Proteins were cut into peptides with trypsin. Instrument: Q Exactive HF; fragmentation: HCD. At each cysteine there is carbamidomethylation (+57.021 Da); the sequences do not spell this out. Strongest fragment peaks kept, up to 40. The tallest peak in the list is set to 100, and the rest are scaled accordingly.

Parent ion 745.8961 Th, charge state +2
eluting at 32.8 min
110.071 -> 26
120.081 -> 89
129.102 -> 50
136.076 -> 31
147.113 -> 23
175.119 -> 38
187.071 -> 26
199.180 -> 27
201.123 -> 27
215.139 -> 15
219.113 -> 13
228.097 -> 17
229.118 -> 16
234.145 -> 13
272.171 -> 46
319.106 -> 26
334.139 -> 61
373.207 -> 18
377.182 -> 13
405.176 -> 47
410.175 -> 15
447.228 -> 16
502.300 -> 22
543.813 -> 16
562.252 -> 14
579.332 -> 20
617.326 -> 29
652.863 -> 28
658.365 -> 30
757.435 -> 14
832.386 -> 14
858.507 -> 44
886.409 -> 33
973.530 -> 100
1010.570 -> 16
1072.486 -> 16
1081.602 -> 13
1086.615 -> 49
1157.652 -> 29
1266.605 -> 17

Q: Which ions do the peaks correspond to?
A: F immonium = 120.081; y1 = 175.119; b2 = 187.071; int. ID-CO = 201.123; int. FA = 219.113; int. ID = 229.118; b3 = 334.139; a4 = 377.182; b4 = 405.176; y4 = 502.300; y9++ = 543.813; y10++ = 579.332; y5 = 617.326; y11++ = 652.863; y7 = 858.507; y8 = 973.530; y9 = 1086.615; y10 = 1157.652

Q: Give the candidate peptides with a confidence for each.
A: GEFAIDLKDEVVR (99%)

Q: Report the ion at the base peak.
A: m/z 973.530 is identified as y8, representing the last 8 residues (DLKDEVVR), charge 1+.